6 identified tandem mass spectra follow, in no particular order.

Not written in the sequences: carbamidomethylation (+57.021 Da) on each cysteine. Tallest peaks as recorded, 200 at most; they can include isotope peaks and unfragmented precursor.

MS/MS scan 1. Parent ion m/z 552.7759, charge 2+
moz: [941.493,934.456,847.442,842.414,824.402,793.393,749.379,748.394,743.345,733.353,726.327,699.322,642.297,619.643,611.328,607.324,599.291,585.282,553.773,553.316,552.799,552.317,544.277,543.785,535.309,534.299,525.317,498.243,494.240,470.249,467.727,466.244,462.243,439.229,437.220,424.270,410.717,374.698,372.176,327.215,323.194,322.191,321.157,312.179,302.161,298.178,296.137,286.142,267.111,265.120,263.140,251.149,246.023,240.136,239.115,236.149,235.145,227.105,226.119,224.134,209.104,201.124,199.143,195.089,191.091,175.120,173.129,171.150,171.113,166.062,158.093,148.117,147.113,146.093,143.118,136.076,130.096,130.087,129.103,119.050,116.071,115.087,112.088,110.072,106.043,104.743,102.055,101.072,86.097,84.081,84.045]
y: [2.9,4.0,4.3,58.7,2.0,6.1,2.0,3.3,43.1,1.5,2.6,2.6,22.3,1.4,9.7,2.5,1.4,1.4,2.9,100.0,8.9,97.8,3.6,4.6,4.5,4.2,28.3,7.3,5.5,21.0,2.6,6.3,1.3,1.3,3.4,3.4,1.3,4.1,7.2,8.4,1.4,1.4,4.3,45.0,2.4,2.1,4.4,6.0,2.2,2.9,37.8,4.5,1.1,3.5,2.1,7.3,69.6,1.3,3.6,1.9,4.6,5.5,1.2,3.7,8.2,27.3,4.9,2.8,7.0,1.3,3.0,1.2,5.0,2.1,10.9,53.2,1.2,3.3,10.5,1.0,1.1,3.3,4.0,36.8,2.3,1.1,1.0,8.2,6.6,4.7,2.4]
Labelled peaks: 175.120 -> y1+ +R, 470.249 -> y4+ +GHT, 585.282 -> y5+ +D, 642.297 -> y6+ +G, 743.345 -> y7+ +T, 372.176 -> y7++, 842.414 -> y8+ +V, 263.140 -> b2+ +YV, 158.093 -> y1-NH3+, 824.402 -> y8-H2O+, 462.243 -> y9-H2O++, 235.145 -> a2+, 171.150 -> internal-VV-CO, 173.129 -> internal-VT-CO, 195.089 -> internal-GH, 199.143 -> internal-VV, 201.124 -> internal-VT, 239.115 -> internal-HT, 296.137 -> internal-GHT, 110.072 -> Imm-H, 112.088 -> Imm-R-NH3, 136.076 -> Imm-Y, 236.149 -> a2+ iso1
Interpretation: YVVTGDGHTR [0.99]

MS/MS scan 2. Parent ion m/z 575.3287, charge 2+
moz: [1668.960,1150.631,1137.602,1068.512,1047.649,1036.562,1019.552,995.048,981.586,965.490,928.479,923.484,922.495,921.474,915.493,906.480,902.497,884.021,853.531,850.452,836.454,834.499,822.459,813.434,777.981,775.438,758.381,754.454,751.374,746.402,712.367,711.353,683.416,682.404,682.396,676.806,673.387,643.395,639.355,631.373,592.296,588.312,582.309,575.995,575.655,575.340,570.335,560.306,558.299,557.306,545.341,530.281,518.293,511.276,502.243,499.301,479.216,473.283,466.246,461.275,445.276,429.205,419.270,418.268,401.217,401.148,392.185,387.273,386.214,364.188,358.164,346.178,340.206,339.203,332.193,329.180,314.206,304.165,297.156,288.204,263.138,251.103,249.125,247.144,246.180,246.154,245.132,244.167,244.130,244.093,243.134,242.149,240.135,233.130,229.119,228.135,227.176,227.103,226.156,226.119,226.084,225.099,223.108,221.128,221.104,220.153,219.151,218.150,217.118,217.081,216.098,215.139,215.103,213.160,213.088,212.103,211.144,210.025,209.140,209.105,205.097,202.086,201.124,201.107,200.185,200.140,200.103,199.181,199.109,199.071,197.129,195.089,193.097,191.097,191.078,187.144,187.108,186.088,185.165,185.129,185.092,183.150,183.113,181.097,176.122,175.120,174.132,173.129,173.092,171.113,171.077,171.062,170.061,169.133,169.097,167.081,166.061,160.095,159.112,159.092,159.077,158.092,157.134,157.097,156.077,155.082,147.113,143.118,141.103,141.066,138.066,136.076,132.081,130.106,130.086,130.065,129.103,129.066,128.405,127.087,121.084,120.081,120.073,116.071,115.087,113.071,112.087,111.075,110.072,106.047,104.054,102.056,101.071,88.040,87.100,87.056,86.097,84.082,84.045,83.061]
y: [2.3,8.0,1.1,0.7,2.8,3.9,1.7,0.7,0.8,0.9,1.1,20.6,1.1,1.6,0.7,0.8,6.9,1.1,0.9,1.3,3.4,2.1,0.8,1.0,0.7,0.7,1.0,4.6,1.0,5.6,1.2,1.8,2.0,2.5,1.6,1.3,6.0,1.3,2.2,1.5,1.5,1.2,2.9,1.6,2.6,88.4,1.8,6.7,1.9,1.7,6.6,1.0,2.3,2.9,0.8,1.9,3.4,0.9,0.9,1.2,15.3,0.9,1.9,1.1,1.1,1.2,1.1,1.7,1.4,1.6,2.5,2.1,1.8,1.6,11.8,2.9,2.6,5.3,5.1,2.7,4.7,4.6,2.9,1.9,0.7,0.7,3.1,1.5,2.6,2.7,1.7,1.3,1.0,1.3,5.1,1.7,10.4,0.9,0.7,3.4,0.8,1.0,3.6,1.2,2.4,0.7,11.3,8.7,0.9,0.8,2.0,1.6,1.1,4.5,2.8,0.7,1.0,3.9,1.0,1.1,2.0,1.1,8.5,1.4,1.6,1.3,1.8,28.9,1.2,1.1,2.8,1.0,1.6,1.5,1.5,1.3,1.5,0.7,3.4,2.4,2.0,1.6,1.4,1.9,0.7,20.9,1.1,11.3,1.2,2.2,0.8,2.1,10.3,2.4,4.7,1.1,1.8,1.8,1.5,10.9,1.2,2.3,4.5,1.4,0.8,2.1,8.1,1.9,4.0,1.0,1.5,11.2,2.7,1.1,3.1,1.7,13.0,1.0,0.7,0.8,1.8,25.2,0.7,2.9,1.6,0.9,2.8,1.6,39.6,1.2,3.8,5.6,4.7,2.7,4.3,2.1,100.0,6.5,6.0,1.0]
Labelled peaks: 147.113 -> y1+ +K, 332.193 -> y3+ +GQ, 445.276 -> y4+ +I, 560.306 -> y5+ +D, 673.387 -> y6+ +L, 836.454 -> y7+ +Y, 923.484 -> y8+ +S, 1036.562 -> y9+ +L, 227.176 -> b2+ +IL, 314.206 -> b3+ +S, 129.103 -> y1-H2O+, 130.086 -> y1-NH3+, 1019.552 -> y9-NH3+, 199.181 -> a2+, 346.178 -> internal-LSY-H2O, 364.188 -> internal-LSY, 392.185 -> internal-YLD, 479.216 -> internal-SYLD, 84.045 -> Imm-Q-NH3, 84.082 -> Imm-K-NH3, 86.097 -> Imm-L/I, 88.040 -> Imm-D, 101.071 -> Imm-Q, 136.076 -> Imm-Y, 87.100 -> Imm-L/I iso1, 130.106 -> y1-H2O+ iso1, 200.185 -> a2+ iso1
Interpretation: ILSYLDIGQK [0.99]

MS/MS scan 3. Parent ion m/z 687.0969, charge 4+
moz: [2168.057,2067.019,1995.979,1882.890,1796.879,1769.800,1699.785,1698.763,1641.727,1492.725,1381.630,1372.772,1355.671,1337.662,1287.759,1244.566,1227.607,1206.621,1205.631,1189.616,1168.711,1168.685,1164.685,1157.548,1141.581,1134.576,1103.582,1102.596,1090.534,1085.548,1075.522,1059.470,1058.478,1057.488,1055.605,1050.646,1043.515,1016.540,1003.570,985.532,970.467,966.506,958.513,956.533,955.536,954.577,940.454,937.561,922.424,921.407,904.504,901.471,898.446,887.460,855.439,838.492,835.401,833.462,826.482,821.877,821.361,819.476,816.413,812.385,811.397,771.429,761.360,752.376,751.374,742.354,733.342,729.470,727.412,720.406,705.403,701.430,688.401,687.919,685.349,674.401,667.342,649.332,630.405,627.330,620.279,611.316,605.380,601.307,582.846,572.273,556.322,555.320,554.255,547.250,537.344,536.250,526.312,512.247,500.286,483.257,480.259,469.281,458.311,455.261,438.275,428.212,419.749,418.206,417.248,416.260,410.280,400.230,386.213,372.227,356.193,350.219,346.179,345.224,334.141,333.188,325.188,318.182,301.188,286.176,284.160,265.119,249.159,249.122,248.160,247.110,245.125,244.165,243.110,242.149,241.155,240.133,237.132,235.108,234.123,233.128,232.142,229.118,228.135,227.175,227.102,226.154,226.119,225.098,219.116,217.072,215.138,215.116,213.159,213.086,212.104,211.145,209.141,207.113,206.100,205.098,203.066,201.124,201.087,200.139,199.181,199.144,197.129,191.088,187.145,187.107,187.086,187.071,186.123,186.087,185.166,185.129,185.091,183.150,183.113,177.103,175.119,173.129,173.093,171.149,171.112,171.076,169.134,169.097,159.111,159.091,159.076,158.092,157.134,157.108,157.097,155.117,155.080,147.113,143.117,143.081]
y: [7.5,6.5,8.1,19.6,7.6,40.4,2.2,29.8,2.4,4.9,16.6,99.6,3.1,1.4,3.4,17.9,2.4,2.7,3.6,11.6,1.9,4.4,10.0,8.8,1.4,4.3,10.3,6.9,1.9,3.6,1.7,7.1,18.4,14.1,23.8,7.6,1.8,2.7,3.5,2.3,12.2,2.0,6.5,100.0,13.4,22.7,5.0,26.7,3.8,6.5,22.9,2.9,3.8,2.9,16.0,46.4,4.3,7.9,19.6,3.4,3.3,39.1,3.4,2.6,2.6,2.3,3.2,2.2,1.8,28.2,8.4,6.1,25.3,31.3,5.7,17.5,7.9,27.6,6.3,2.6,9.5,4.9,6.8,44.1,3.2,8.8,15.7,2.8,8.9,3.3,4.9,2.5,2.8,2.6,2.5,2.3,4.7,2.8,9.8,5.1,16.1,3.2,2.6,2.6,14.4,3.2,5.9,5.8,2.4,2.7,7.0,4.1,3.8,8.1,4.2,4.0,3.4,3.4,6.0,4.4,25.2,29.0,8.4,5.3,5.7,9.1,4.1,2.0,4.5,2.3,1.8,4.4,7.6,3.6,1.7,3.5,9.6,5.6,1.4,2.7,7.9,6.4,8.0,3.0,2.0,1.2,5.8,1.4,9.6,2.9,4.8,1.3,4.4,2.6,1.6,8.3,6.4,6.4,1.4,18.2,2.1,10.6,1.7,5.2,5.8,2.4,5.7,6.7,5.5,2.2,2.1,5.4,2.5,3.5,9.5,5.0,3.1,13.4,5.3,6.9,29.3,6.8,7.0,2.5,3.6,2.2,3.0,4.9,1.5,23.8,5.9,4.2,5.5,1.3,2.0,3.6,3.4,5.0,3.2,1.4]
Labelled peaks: 175.119 -> y1+ +R, 232.142 -> y2+ +G, 418.206 -> y4+ +GE, 547.250 -> y5+ +E, 921.407 -> y8+ +STW, 1058.478 -> y9+ +H, 1157.548 -> y10+ +V, 1244.566 -> y11+ +S, 1381.630 -> y12+ +H, 1641.727 -> y14+ +PY, 1698.763 -> y15+ +G, 1769.800 -> y16+ +A, 1882.890 -> y17+ +I, 1995.979 -> y18+ +L, 2067.019 -> y19+ +A, 2168.057 -> y20+ +T, 201.124 -> b2+ +IS, 157.108 -> y1-H2O+, 158.092 -> y1-NH3+, 215.116 -> y2-NH3+, 265.119 -> y5-H2O++, 1075.522 -> y20-H2O++, 183.113 -> b2-H2O+, 284.160 -> b3-H2O+, 173.129 -> a2+, 226.119 -> internal-AGP, 242.149 -> internal-IAG, 286.176 -> internal-ITA, 159.091 -> Imm-W
Interpretation: ISTYITALIAGPYHSVHSTWEGEGR [0.99]

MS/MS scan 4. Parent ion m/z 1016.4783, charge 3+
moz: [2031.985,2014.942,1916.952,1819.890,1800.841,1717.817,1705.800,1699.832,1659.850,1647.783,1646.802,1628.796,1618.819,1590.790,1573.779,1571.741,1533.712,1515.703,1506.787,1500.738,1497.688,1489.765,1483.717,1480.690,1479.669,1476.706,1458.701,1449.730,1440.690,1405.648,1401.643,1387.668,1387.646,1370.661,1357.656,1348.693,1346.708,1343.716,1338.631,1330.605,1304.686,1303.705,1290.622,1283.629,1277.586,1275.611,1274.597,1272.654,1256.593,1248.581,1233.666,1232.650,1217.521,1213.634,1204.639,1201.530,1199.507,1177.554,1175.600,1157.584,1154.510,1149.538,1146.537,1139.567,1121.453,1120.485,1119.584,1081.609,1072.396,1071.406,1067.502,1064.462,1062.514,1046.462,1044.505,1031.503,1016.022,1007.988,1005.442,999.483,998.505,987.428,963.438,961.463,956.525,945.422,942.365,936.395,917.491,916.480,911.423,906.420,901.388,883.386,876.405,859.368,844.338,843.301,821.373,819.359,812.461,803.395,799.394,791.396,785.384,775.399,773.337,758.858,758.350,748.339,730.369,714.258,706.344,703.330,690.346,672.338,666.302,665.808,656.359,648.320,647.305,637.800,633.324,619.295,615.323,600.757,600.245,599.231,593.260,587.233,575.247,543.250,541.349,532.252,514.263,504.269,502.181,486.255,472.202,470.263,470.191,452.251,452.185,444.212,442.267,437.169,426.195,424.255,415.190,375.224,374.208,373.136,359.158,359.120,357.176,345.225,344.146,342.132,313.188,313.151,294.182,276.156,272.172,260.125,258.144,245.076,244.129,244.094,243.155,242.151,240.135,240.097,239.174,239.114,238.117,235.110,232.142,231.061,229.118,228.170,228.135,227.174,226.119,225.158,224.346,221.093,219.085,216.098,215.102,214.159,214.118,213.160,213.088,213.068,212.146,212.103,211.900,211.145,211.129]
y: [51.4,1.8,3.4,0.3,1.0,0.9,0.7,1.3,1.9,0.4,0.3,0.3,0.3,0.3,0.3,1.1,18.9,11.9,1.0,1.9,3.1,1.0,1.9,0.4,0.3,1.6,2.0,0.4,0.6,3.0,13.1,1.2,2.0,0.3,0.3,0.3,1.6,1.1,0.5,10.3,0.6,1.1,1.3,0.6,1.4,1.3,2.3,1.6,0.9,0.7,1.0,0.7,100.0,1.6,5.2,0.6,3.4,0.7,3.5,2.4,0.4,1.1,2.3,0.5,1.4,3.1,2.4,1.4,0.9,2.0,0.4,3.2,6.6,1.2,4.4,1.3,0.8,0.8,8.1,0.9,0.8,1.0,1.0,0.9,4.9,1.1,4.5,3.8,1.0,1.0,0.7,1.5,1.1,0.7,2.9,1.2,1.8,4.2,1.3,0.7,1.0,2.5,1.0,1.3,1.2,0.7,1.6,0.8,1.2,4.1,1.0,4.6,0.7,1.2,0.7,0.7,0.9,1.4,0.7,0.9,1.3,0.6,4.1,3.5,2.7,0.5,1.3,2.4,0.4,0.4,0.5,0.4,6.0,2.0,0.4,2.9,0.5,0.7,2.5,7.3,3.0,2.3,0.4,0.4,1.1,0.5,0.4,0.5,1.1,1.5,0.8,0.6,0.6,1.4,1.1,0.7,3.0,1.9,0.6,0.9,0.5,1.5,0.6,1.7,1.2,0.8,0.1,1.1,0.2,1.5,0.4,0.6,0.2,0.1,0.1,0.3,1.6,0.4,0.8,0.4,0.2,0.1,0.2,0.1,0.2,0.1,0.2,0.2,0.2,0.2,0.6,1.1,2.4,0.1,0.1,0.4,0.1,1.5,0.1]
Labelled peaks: 276.156 -> y2+ +EK, 375.224 -> y3+ +V, 504.269 -> y4+ +E, 619.295 -> y5+ +D, 748.339 -> y6+ +E, 876.405 -> y7+ +Q, 1005.442 -> y8+ +E, 1217.521 -> y10+ +PD, 1330.605 -> y11+ +I, 665.808 -> y11++, 1401.643 -> y12+ +A, 1571.741 -> y14+ +GI, 260.125 -> b3+ +TGT, 357.176 -> b4+ +P, 470.263 -> b5+ +I, 633.324 -> b6+ +Y, 690.346 -> b7+ +G, 791.396 -> b8+ +T, 906.420 -> b9+ +D, 963.438 -> b10+ +G, 1062.514 -> b11+ +V, 1175.600 -> b12+ +L, 1290.622 -> b13+ +D, 1405.648 -> b14+ +D, 1533.712 -> b16+ +AG, 1646.802 -> b17+ +I, 1717.817 -> b18+ +A, 258.144 -> y2-H2O+, 486.255 -> y4-H2O+, 859.368 -> y7-NH3+, 987.428 -> y8-H2O+, 1199.507 -> y10-H2O+, 600.757 -> y10-NH3++, 1497.688 -> y13-NH3+, 452.251 -> b5-H2O+, 615.323 -> b6-H2O+, 672.338 -> b7-H2O+, 1044.505 -> b11-H2O+, 1157.584 -> b12-H2O+, 1387.646 -> b14-H2O+, 1515.703 -> b16-H2O+, 1628.796 -> b17-H2O+, 1699.832 -> b18-H2O+, 442.267 -> a5+, 211.145 -> internal-PI, 213.088 -> internal-PD, 213.160 -> internal-VL, 221.093 -> internal-YG, 229.118 -> internal-LD, 231.061 -> internal-DD, 242.151 -> internal-AGI, 244.094 -> internal-DAG, 245.076 -> internal-DE, 313.188 -> internal-AGIA, 342.132 -> internal-PDE, 344.146 -> internal-LDD, 359.120 -> internal-DDAG, 373.136 -> internal-DEQ, 374.208 -> internal-PIY, 437.169 -> internal-YGTD, 470.191 -> internal-PDEQ, 502.181 -> internal-DEQE, 599.231 -> internal-PDEQE, 647.305 -> internal-PIYGTD, 714.258 -> internal-PDEQED, 212.146 -> internal-PI iso1, 243.155 -> internal-AGI iso1
Interpretation: TGTPIYGTDGVLDDAGIAIPDEQEDEVEK [0.99]

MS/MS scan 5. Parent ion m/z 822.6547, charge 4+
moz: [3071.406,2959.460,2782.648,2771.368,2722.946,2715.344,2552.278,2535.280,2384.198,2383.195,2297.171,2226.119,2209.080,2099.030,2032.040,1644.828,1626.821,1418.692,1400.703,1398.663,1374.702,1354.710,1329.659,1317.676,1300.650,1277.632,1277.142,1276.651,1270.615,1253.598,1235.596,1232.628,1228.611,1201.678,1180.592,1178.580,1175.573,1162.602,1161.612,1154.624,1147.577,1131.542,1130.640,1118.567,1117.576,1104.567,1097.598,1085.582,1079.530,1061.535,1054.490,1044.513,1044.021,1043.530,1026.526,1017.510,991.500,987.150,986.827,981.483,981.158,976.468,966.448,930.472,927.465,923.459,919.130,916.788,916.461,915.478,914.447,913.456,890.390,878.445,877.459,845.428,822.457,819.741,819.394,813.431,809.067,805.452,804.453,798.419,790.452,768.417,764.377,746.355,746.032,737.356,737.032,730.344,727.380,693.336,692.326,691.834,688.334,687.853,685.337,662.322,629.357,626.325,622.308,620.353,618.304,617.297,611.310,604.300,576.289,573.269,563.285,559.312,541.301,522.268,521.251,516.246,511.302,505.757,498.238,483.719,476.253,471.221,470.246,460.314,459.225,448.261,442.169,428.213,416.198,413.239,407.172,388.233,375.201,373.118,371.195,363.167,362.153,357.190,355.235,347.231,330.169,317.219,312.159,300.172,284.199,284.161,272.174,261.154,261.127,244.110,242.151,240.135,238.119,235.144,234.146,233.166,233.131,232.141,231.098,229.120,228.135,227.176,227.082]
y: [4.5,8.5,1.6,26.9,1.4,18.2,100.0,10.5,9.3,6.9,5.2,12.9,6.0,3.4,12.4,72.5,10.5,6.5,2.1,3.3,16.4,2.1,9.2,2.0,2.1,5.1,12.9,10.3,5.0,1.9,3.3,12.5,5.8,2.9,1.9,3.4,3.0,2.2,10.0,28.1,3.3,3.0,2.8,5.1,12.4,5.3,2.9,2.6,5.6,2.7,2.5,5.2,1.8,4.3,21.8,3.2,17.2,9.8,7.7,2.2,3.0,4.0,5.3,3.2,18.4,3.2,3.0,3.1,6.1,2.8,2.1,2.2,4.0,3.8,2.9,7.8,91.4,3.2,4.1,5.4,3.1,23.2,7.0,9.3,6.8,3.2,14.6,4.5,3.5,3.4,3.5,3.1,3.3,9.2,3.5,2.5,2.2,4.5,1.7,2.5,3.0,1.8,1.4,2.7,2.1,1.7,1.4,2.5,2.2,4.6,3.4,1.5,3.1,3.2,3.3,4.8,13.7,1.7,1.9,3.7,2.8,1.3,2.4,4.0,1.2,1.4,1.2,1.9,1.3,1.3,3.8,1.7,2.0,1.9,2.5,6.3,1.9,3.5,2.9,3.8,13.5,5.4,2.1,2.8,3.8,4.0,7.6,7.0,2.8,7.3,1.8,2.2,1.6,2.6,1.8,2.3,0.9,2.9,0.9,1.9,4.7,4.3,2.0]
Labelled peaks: 317.219 -> y3+ +IGK, 511.302 -> y5+ +GH, 626.325 -> y6+ +D, 727.380 -> y7+ +T, 798.419 -> y8+ +A, 927.465 -> y9+ +E, 1026.526 -> y10+ +V, 1154.624 -> y11+ +K, 1317.676 -> y12+ +Y, 1374.702 -> y13+ +G, 687.853 -> y13++, 930.472 -> y18++, 2032.040 -> y20+ +TA, 2226.119 -> y22+ +GH, 2297.171 -> y23+ +A, 2552.278 -> y26+ +PAS, 1276.651 -> y26++, 2715.344 -> y27+ +Y, 986.827 -> y29+++ +WG, 330.169 -> b3+ +TDI, 516.246 -> b4+ +W, 573.269 -> b5+ +G, 1131.542 -> b22++, 1300.650 -> y12-NH3+, 2209.080 -> y22-NH3+, 1104.567 -> y22-H2O++, 2535.280 -> y26-NH3+, 312.159 -> b3-H2O+, 498.238 -> b4-H2O+, 229.120 -> internal-DI, 244.110 -> internal-WG, 272.174 -> internal-IW-CO, 300.172 -> internal-IW, 407.172 -> internal-WGY, 521.251 -> internal-PASAGH, 1277.142 -> y26++ iso1
Interpretation: TDIWGYPASAGHTAGTDLVGYKVEATDGHIGK [0.99]

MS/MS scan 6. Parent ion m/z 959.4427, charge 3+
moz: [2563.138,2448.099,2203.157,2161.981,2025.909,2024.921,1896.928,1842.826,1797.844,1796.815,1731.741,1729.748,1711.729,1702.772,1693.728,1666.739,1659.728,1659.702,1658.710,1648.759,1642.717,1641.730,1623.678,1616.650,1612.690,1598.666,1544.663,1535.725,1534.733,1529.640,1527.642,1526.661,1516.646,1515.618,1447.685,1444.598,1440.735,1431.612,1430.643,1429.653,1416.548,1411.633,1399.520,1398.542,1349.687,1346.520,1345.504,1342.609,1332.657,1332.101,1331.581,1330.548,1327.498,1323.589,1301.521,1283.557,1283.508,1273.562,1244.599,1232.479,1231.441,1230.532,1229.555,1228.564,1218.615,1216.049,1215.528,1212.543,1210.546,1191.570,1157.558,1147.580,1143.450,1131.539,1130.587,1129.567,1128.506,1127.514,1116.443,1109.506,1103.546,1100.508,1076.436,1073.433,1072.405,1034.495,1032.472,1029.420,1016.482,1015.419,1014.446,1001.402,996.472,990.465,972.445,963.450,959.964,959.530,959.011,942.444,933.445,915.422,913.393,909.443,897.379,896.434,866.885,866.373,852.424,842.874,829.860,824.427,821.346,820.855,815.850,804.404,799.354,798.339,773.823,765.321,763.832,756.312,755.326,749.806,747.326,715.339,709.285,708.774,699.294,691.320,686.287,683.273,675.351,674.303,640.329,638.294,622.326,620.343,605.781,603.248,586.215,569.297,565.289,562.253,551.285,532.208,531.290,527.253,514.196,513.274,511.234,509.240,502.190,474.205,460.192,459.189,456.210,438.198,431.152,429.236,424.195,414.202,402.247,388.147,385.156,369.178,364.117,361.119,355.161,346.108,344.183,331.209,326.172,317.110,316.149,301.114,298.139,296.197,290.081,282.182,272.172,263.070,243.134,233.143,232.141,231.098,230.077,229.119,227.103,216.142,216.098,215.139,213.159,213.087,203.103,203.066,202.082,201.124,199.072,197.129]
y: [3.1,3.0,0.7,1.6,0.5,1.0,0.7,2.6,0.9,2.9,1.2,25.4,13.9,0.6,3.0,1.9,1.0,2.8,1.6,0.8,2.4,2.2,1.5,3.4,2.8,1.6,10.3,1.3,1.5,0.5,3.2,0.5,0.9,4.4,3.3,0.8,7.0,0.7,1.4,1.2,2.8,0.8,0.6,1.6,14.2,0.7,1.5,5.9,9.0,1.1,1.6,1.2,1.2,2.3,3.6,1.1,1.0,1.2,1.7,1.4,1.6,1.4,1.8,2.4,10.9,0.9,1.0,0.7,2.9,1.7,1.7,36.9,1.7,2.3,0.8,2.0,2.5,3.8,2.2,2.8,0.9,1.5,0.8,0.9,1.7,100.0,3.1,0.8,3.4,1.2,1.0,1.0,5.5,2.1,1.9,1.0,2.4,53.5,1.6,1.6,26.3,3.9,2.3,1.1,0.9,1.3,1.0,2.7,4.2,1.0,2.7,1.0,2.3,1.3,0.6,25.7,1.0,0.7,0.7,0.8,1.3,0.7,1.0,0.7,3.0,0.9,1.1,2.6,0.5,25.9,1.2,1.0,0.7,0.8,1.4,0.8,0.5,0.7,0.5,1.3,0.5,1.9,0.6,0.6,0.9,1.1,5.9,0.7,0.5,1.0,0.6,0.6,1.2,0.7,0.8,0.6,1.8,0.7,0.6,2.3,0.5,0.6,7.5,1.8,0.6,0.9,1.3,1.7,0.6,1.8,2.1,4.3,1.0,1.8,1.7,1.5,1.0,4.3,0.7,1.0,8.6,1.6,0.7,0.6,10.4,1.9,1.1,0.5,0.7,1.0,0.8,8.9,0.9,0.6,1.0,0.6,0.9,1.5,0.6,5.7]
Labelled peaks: 232.141 -> y2+ +GR, 331.209 -> y3+ +V, 402.247 -> y4+ +A, 531.290 -> y5+ +E, 691.320 -> y6+ +C, 804.404 -> y7+ +L, 933.445 -> y8+ +E, 1034.495 -> y9+ +T, 1147.580 -> y10+ +I, 1218.615 -> y11+ +A, 1332.657 -> y12+ +N, 1447.685 -> y13+ +D, 1534.733 -> y14+ +S, 1648.759 -> y15+ +N, 2024.921 -> y19+, 2161.981 -> y20+ +H, 2448.099 -> y24+, 2563.138 -> y25+ +D, 215.139 -> b2+ +LT, 429.236 -> b4+ +VD, 852.424 -> b9+, 909.443 -> b10+ +G, 996.472 -> b11+ +S, 1127.514 -> b12+ +M, 1228.564 -> b13+ +T, 1342.609 -> b14+ +N, 1429.653 -> b15+ +S, 1544.663 -> b16+ +D, 1658.710 -> b17+ +N, 829.860 -> b17++, 1729.748 -> b18+ +A, 1842.826 -> b19+ +I, 972.445 -> b20++ +T, 1273.562 -> b25++, 513.274 -> y5-H2O+, 1016.482 -> y9-H2O+, 509.240 -> y9-NH3++, 1129.567 -> y10-H2O+, 565.289 -> y10-H2O++, 715.339 -> y13-H2O++, 1216.049 -> y24-NH3++, 197.129 -> b2-H2O+, 296.197 -> b3-H2O+, 569.297 -> b6-H2O+, 640.329 -> b7-H2O+, 1109.506 -> b12-H2O+, 1210.546 -> b13-H2O+, 605.781 -> b13-H2O++, 1411.633 -> b15-H2O+, 1526.661 -> b16-H2O+, 1527.642 -> b16-NH3+, 763.832 -> b16-H2O++, 820.855 -> b17-H2O++, 821.346 -> b17-NH3++, 1711.729 -> b18-H2O+, 824.427 -> a9+, 201.124 -> internal-TV, 202.082 -> internal-NS, 203.066 -> internal-SD, 203.103 -> internal-TE-CO, 213.087 -> internal-TE-H2O, 216.098 -> internal-TN, 230.077 -> internal-DN, 231.098 -> internal-TE, 243.134 -> internal-EL, 290.081 -> internal-CE, 298.139 -> internal-TVD-H2O, 301.114 -> internal-DNA, 316.149 -> internal-TVD, 317.110 -> internal-NSD, 326.172 -> internal-ITE-H2O, 344.183 -> internal-ITE, 361.119 -> internal-CEA, 388.147 -> internal-SDNA, 414.202 -> internal-DNAI, 431.152 -> internal-NSDN, 474.205 -> internal-LCEA, 532.208 -> internal-ELCE, 216.142 -> b2+ iso1, 233.143 -> y2+ iso1, 1535.725 -> y14+ iso1, 1659.702 -> b17+ iso1, 1659.728 -> b17+ iso1, 2025.909 -> y19+ iso1
Interpretation: LTVDGTAGHGSMTNSDNAITELCEAVGR [0.99]

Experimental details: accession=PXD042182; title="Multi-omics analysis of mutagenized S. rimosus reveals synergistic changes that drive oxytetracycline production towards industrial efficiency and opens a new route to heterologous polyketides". Taxonomy: Streptomyces rimosus subsp. rimosus. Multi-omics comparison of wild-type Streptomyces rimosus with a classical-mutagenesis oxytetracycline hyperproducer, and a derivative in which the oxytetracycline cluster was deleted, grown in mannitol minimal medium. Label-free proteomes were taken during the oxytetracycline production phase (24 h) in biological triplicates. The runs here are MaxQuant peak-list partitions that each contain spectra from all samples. enzyme=trypsin. Analysis was carried out on Q Exactive HF. Note that fragments of known charge are reported as if singly charged.